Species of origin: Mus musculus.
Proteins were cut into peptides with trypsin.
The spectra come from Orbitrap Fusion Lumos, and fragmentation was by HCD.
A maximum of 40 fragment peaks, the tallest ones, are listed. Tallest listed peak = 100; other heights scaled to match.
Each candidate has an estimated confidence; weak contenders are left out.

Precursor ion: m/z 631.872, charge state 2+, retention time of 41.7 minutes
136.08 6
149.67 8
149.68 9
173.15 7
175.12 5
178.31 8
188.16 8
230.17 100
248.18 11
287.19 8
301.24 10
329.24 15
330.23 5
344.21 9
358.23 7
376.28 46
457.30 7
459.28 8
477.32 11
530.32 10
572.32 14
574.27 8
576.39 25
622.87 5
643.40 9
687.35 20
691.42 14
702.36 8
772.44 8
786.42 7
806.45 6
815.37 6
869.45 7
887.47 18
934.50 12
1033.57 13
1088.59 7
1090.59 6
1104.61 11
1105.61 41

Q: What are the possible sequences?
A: {"[+229.1629]-VQDDVTK[+229.1629]": "near certain, 99%"}

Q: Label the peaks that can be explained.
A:
whole tag	230.17
a1	301.24
b1	329.24
y1	376.28
b2	457.30
y2	477.32
b3	572.32
y3	576.39
prec-H2O++	622.87
b4	687.35
y4	691.42
b5	786.42
y5	806.45
b6-H2O	869.45
b6	887.47
y6	934.50

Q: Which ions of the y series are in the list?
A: y1, y2, y3, y4, y5 and y6.